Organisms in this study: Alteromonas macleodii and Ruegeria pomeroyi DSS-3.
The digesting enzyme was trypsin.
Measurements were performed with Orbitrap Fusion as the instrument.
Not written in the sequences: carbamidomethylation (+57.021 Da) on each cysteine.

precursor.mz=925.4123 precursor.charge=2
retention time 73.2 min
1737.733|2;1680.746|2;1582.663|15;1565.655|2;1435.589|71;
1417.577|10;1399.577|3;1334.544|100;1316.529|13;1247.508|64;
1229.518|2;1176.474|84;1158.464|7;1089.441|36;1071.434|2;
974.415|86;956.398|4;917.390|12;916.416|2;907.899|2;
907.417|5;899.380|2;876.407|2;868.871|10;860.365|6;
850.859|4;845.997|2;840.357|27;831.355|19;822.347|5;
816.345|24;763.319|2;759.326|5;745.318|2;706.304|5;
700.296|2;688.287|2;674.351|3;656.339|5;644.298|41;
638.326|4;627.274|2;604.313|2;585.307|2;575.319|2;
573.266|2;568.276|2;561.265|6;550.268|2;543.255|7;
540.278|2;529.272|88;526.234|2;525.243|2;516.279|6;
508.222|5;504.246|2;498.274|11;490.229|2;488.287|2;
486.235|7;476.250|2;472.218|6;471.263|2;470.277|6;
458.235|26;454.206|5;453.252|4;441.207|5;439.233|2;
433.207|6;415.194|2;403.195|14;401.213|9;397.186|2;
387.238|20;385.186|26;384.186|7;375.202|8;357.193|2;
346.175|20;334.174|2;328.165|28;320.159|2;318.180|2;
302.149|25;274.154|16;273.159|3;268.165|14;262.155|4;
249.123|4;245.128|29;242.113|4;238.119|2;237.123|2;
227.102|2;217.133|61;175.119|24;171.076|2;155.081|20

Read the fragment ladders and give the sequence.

The neutral mass is 1848.810 Da for the 2+ precursor at m/z 925.4123.

y series, C-terminal residue first, counted from water plus a proton (19.018):
y1 175.119: +156.101 = R
y3 401.213: +226.094 = maybe E + P; order not shown
y4 458.235: +57.022 = G
y5 529.272: +71.037 = A
y6 644.298: +115.026 = D
y7 759.326: +115.028 = D
y8 816.345: +57.019 = G
y9 917.390: +101.045 = T
y10 974.415: +57.025 = G
y11 1089.441: +115.026 = D
y12 1176.474: +87.033 = S
y13 1247.508: +71.034 = A
y14 1334.544: +87.036 = S
y15 1435.589: +101.045 = T
y16 1582.663: +147.074 = F
Beyond the last y ion, up to the whole peptide (MH+): 267.15 = residues left unassigned

Here is the b series, read from the N-terminus and starting from a proton (1.007):
b 268.165: +267.158 = residues left unassigned
b 516.279: +248.114 = maybe F + T; order not shown
b 674.351: +158.072 = maybe A + S, or G + T; order not shown
b 876.407: +202.056 = maybe D + S; order not shown

Reading, N- to C-terminus: <267.158>FTSASDGTGDDAG<226.094>R (unresolved stretches are given as masses).

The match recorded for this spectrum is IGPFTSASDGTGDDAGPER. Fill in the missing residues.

267.158: IGP, 267.158 by calculation
226.094: PE, 226.095 by calculation
The whole peptide comes to 1848.813 Da, against 1848.810 measured.

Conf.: 0.99
Annotated peaks: 1334.544 y14, 529.272 y5, 974.415 y10, 1176.474 y12, 1435.589 y15, 1247.508 y13, 217.133 int(PF-28), 644.298 y6, 1089.441 y11, 245.128 int(PF), 328.165 int(PFT-18), 840.357 y17(2+), 458.235 y4, 302.149 int(GPF), 816.345 y8, 175.119 y1, 155.081 int(GP), 346.175 int(PFT), 831.355 y17-18(2+), 1582.663 y16, 403.195 int(GPFT), 268.165 b3, 1316.529 y14-18, 917.390 y9, 498.274 b5-18, 868.871 y18(2+), 1417.577 y15-18, 401.213 y3, 384.186 y3-17, 1158.464 y12-18, 433.207 int(PFTS), 516.279 b5, 656.339 b7-18, 759.326 y7, 441.207 y4-17, 249.123 int(FT), 956.398 y10-18, 674.351 b7, 488.287 a5, 1071.434 y11-18, 585.307 b6-18, 899.380 y9-18, 876.407 b9, 504.246 int(PFTSA), 627.274 y6-17, 227.102 int(PE)